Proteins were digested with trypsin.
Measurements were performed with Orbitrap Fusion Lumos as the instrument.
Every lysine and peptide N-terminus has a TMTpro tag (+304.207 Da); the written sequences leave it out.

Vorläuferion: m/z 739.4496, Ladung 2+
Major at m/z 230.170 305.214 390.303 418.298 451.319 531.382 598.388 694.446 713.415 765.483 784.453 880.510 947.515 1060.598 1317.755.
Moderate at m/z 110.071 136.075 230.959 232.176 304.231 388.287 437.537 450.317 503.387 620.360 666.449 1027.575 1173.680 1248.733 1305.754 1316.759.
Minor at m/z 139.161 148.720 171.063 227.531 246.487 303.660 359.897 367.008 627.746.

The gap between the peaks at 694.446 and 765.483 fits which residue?
The spacing of 71.037 matches alanine (A), whose residue mass is 71.037.

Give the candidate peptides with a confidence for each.
ILYADFK
P(correct): 99%
Competing matches: none

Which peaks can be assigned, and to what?
mz,ion
136.075,imm(Y)
305.214,tag ion
390.303,a1+
418.298,b1+
451.319,y1+
503.387,a2+
531.382,b2+
598.388,y2+
666.449,a3+
694.446,b3+
713.415,y3+
765.483,b4+
784.453,y4+
880.510,b5+
947.515,y5+
1027.575,b6+
1060.598,y6+

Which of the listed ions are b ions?
b1, b2, b3, b4, b5 and b6.

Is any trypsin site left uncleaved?
It has none.